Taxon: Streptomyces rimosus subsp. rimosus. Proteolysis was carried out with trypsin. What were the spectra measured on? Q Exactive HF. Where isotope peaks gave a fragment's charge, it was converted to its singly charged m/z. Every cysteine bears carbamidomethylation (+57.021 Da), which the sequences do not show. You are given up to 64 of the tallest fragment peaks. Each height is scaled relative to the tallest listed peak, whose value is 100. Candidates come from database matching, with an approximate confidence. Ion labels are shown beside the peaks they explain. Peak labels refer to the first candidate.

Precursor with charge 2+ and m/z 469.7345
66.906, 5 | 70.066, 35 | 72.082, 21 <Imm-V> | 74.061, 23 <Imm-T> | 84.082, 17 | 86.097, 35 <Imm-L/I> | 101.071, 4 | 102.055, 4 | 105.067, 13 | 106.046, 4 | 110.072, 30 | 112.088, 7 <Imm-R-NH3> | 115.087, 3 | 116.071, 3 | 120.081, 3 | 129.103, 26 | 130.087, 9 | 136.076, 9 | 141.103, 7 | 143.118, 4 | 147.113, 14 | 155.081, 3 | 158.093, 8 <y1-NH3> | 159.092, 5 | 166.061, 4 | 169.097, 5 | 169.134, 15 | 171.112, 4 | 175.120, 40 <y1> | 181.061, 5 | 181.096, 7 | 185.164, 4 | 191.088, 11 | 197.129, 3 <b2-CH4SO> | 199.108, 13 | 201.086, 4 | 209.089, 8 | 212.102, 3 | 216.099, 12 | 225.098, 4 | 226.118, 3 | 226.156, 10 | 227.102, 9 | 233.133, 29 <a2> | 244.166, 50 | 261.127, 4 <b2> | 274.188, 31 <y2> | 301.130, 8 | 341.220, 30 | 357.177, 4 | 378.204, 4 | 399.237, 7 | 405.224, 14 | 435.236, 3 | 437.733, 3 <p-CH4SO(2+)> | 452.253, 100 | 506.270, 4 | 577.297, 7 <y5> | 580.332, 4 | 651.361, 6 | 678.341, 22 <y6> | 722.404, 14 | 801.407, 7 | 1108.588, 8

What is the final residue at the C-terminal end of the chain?
Arginine [R].

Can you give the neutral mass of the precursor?
Neutral mass = 2 × (m/z − 1.00728) = 937.454 Da.

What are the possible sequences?
  M[+15.9949]ITTSDVR | 0.98

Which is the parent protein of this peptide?
Transaldolase (tal2, A0ABY3ZE15), residues 79 to 86.

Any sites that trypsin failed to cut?
Missed cleavages: none.

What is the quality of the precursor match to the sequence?
Calculated m/z 469.7342 implies an error of +0.6 ppm.